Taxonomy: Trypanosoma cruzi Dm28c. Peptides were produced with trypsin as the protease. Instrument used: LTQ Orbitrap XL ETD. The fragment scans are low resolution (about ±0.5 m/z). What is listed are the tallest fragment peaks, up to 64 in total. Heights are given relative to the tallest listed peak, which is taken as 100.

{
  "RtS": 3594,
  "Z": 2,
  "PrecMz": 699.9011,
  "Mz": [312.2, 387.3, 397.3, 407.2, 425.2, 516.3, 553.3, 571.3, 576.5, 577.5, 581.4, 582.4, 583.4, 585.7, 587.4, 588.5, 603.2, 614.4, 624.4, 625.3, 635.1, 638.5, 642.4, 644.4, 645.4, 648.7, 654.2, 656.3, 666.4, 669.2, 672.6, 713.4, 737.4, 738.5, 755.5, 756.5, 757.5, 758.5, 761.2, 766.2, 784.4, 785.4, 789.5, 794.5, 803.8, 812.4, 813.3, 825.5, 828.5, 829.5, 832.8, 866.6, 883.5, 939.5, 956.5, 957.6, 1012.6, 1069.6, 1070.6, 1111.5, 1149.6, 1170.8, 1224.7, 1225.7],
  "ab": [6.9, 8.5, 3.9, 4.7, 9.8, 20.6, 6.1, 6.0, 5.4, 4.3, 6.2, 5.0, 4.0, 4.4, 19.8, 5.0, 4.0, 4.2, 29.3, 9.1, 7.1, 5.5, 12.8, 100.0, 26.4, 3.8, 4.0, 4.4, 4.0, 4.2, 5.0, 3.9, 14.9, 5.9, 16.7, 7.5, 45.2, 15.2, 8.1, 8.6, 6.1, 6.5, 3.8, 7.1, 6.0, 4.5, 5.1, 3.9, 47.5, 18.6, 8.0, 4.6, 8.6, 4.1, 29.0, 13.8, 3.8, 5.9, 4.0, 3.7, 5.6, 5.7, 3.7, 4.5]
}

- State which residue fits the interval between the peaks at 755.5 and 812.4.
  A residue mass of 57.0, that of glycine (G), matches the observed gap of 56.9.

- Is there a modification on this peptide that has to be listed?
  None.

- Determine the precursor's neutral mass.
  The neutral mass is 1397.788 Da, from (m/z − 1.00728) × 2.

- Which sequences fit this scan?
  {"EVTLQALGAEVIR": 0.99}

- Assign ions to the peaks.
  312.2: b3-H2O | 387.3: y3 | 425.2: b4-H2O | 516.3: y4 | 553.3: b5-H2O | 571.3: b5 | 587.4: y5 | 588.5: y5 isotope | 614.4: a6 | 624.4: b6-H2O | 642.4: b6 | 644.4: y6 | 645.4: y6 isotope | 737.4: b7-H2O | 755.5: b7 | 756.5: b7 isotope | 757.5: y7 | 758.5: y7 isotope | 794.5: b8-H2O | 812.4: b8 | 828.5: y8 | 829.5: y8 isotope | 883.5: b9 | 939.5: y9-NH3 | 956.5: y9 | 957.6: y9 isotope | 1012.6: b10 | 1069.6: y10 | 1070.6: y10 isotope | 1111.5: b11 | 1170.8: y11 | 1224.7: b12